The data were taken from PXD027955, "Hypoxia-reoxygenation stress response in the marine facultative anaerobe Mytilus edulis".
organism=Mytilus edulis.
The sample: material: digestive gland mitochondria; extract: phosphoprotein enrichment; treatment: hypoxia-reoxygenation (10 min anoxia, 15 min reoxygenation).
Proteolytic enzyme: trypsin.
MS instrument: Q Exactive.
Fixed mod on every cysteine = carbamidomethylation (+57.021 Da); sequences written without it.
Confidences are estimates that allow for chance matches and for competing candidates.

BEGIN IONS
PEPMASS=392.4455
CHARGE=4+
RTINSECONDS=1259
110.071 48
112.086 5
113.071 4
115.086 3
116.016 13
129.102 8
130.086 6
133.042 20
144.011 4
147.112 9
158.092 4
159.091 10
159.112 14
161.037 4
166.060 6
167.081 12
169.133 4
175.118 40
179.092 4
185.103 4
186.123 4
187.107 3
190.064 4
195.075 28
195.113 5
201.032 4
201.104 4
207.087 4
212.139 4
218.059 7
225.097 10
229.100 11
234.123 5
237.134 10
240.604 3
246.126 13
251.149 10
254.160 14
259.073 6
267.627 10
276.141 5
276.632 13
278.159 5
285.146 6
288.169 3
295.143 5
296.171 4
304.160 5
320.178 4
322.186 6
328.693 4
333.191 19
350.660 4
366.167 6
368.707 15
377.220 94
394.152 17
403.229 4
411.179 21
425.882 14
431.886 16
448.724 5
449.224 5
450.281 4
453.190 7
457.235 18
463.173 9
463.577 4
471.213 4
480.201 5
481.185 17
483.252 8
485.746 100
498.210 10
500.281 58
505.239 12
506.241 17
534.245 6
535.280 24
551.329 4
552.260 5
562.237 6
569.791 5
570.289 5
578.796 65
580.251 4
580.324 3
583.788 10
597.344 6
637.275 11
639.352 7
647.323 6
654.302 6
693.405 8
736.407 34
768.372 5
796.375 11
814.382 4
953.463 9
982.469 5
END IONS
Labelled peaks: 110.071 -> H immonium; 112.086 -> R-NH3 immonium; 133.042 -> a1+; 158.092 -> y1-NH3+; 159.112 -> int(SV-CO); 175.118 -> y1+; 187.107 -> int(SV); 190.064 -> int(GC-CO); 207.087 -> int(HS-H2O); 218.059 -> int(GC); 225.097 -> int(HS); 240.604 -> b4-H2O++; 246.126 -> a2+; 251.149 -> int(IH); 254.160 -> int(PR); 304.160 -> y2+; 320.178 -> y5-NH3++; 328.693 -> y5++; 368.707 -> y6-NH3++; 377.220 -> y6++; 403.229 -> y3+; 411.179 -> b3+; 431.886 -> y11+++; 448.724 -> y7-NH3++; 449.224 -> y7-NH3++ iso1; 450.281 -> int(PRPV); 457.235 -> y7++; 471.213 -> int(GCPR); 480.201 -> b4-H2O+; 483.252 -> y4-NH3+; 485.746 -> y8++; 498.210 -> b4+; 500.281 -> y4+; 534.245 -> b9++; 535.280 -> y9++; 569.791 -> y10-H2O++; 570.289 -> y10-H2O++ iso1; 578.796 -> y10++; 639.352 -> y5-NH3+; 647.323 -> y11++; 654.302 -> b6+; 736.407 -> y6-NH3+; 953.463 -> y8-NH3+
Rank 1: CIHSVGCPRPVER
Probability: 0.99
Other possibilities: none
Modified residues: only the fixed ones
Elemental formula: C64H107N23O19S2
Monoisotopic mass: 1565.7555 Da
Error: -1.7 ppm
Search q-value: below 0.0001
Precursor neutral mass: 1565.753 Da
Residues the ladder does not order: C1-I2